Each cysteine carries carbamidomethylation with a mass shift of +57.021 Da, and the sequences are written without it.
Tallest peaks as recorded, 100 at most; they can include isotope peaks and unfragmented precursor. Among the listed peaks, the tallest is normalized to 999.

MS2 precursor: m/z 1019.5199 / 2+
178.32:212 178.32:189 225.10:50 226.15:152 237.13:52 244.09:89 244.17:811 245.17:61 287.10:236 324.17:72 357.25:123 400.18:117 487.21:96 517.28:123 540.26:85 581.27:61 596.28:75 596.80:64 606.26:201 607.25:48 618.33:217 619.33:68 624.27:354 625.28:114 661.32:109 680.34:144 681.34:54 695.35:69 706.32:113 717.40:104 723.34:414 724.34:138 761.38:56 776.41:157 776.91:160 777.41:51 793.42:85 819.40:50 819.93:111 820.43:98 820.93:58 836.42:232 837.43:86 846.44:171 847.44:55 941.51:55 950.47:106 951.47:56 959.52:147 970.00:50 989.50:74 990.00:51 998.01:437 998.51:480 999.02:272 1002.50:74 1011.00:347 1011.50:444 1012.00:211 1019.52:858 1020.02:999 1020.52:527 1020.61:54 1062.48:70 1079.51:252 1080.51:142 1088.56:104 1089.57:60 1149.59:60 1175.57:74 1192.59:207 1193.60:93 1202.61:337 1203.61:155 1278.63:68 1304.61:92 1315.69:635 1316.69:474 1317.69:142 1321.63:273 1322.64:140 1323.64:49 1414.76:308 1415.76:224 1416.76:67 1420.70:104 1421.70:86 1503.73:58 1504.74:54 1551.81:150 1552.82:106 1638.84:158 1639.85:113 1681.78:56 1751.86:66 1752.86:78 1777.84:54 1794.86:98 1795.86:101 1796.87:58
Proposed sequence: no peptide assigned
Neutral mass: 2037.025 Da

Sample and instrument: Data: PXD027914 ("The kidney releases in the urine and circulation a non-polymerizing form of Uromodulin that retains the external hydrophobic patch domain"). Conditions of this sample: organism: Homo sapiens; method: Orbitrap Fusion Lumos, trypsin digest, EThcD. Digestion: trypsin. For these spectra the fragmentation method was HCD.